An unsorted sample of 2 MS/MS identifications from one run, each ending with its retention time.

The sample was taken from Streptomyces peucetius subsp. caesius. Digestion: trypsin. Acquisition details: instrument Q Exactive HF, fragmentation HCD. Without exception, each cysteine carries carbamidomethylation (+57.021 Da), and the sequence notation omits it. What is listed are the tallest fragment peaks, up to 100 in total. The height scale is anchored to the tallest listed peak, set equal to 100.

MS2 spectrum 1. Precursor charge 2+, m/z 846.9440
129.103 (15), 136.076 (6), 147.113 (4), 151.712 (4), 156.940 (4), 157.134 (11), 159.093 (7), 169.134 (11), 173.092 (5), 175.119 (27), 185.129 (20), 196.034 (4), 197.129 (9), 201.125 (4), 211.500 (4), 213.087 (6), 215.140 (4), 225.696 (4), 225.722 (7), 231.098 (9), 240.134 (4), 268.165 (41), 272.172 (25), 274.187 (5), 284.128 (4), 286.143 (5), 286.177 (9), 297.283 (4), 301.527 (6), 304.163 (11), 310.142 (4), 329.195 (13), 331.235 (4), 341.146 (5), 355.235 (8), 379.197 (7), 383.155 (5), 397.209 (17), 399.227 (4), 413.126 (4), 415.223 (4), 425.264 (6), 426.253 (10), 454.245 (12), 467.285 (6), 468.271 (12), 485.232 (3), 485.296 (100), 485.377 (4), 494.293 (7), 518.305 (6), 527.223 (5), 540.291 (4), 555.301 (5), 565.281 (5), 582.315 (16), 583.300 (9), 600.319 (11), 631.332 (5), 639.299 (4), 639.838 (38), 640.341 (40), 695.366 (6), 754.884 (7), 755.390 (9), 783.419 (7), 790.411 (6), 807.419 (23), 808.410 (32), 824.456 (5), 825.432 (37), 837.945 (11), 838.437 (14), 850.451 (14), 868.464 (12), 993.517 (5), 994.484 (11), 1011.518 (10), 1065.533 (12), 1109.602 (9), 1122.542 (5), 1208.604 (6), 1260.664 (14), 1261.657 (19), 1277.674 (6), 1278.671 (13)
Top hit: LATEPVAWPQN[+0.9840]GRPR, 0.99
Explained peaks: {"y4": 485.296, "b3-H2O": 268.165, "y11^2+i": 640.341, "y11^2": 639.838, "y7": 825.432, "y7-NH3": 808.410, "y1": 175.119, "y2": 272.172, "b2": 185.129, "y11-NH3": 1261.657, "b4-H2O": 397.209, "prec-NH3^2": 838.437, "b8-H2O": 850.451, "y11": 1278.671, "b8": 868.464, "int PVAW": 454.245, "y9-NH3": 1065.533, "y4-NH3": 468.271, "int PV-CO": 169.134, "y5": 600.319, "y8-NH3": 994.484, "prec-H2O^2": 837.945, "a2": 157.134, "y8": 1011.518, "y13^2+i": 755.390, "y5-NH3": 583.300, "b3": 286.177, "int PV": 197.129, "int TE": 231.098, "W immonium": 159.093, "y13^2": 754.884, "y12-H2O^2": 695.366, "y4-H2O": 467.285, "y14^2": 790.411, "int TE-H2O": 213.087, "b11": 1208.604, "int PQN[+0.9840]": 341.146, "int AT": 173.092, "int WPQN[+0.9840]": 527.223, "y11-NH3^2": 631.332, "b4": 415.223}
tR = 37.5 min

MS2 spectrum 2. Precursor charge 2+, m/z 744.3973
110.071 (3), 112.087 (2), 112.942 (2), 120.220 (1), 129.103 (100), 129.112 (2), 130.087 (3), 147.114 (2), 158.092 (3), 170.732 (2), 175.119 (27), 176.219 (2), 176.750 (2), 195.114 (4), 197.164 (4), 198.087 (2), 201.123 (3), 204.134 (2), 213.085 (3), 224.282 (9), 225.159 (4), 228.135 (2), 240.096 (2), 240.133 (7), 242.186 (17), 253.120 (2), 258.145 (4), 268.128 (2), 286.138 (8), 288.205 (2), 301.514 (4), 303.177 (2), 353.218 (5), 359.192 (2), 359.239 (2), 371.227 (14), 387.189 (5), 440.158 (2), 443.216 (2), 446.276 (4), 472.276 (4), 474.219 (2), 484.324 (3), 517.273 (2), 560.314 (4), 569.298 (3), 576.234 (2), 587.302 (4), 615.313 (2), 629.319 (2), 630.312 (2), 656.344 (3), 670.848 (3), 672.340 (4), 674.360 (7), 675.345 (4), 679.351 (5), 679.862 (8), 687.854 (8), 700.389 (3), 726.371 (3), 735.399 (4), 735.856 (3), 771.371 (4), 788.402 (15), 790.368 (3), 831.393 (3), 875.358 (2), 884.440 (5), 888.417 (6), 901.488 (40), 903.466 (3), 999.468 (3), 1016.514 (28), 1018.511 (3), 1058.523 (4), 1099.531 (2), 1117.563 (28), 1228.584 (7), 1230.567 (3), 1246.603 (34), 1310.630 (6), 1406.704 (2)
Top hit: LKETN[+0.9840]LNNNSALR, 0.99
Explained peaks: {"y8": 901.488, "y11": 1246.603, "y9": 1016.514, "y10": 1117.563, "y1": 175.119, "b2": 242.186, "y7": 788.402, "b3": 371.227, "y12^2": 687.854, "y11-H2O": 1228.584, "int KE-H2O": 240.133, "y6": 674.360, "b3-H2O": 353.218, "prec-H2O^2": 735.399, "b4": 472.276, "b2-NH3": 225.159, "y7-NH3": 771.371, "y5": 560.314, "y4": 446.276, "int KE": 258.145, "b5": 587.302, "y6-H2O": 656.344, "b6": 700.389, "y1-NH3": 158.092, "b5-H2O": 569.298, "y3": 359.239, "int KETN[+0.9840]": 474.219, "int LN": 228.135, "y2": 288.205, "int KET": 359.192, "R-NH3 immonium": 112.087}
tR = 26.8 min